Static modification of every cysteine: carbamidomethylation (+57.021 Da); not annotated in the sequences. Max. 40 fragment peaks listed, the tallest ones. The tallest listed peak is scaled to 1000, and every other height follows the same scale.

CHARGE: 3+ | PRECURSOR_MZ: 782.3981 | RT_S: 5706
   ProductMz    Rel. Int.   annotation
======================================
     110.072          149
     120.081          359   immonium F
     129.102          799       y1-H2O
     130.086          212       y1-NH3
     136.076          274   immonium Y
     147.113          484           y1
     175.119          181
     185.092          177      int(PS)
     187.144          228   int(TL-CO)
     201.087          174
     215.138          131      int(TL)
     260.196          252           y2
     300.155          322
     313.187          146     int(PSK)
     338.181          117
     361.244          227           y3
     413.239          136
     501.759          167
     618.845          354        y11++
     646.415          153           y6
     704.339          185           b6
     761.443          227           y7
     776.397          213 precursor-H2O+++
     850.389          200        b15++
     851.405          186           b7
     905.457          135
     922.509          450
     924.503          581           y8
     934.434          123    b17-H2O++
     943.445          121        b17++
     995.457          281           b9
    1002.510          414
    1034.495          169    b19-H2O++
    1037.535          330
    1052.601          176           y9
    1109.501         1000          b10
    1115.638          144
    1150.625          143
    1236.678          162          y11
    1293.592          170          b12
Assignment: FGDRVEFSGNPSKYDVSVTLK
Match confidence: high
Alternative assignments: none in contention
Mods: none; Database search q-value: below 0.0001; Measured neutral mass: 2344.172 Da

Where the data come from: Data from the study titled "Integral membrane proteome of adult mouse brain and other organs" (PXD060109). The sample was taken from Mus musculus. Experimental condition: genotype: wild type; material: forebrain; extract: integral membrane fraction (carbonate-extracted); time: adult. The peptides come from proteins digested with trypsin.